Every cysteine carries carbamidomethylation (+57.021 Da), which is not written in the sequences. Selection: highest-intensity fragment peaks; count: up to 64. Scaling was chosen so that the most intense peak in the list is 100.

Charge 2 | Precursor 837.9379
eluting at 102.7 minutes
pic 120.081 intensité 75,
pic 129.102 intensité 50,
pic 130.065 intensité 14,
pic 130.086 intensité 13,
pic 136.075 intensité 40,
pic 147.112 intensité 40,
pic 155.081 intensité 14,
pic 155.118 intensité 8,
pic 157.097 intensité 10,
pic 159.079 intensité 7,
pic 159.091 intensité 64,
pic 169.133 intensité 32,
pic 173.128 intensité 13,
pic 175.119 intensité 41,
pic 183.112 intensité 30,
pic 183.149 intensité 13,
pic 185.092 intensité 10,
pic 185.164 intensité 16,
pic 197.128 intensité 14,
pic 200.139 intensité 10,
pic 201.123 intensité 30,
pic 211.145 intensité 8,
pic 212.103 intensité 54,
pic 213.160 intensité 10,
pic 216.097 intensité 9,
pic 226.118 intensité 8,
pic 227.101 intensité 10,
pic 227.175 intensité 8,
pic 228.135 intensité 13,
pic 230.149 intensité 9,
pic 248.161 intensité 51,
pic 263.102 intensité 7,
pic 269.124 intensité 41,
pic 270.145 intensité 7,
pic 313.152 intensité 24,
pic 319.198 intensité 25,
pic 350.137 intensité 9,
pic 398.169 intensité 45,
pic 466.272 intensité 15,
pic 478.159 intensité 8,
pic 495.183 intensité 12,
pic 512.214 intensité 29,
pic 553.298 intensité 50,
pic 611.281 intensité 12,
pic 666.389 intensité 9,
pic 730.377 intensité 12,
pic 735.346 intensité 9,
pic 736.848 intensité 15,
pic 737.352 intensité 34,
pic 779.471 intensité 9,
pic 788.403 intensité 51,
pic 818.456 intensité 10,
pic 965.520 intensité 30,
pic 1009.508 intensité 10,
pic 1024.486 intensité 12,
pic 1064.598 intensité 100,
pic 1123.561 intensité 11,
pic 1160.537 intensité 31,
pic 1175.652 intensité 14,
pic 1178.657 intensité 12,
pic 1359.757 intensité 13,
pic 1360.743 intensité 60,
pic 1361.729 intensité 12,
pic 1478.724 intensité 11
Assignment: VPGNENPSTLISFATK 99%
Modified residues: none | Chemical formula: C74H119N19O25 | Calculated mass: 1673.8625 Da | Bonds covered: 11 of 15 | Residues the ladder does not order: G3-E5, P7-T9
Ions assigned: F immonium at 120.081 | y1-H2O at 129.102 | y1-NH3 at 130.086 | y1 at 147.112 | a2 at 169.133 | b2 at 197.128 | y2-H2O at 230.149 | y2 at 248.161 | int. PGN at 269.124 | y3 at 319.198 | int. PGNE at 398.169 | y4 at 466.272 | int. PGNEN at 512.214 | y5 at 553.298 | b6 at 611.281 | y6 at 666.389 | y7 at 779.471 | y15²⁺ at 788.403 | b10 at 1009.508 | y10 at 1064.598 | y11 at 1178.657 | y14 at 1478.724

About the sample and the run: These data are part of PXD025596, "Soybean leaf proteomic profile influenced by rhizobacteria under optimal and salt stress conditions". Origin (species): Glycine max. Leaf protein extracted with a plant total protein kit after methanol/acetone washes, tryptic digestion, shotgun LC-MS/MS on Orbitrap, Mascot search against soybean RefSeq. Sample details: material: leaf; setting: growth chamber, vermiculite; time: 28 days after planting. Proteolytic enzyme: trypsin. The mass spectrometer was Q Exactive HF.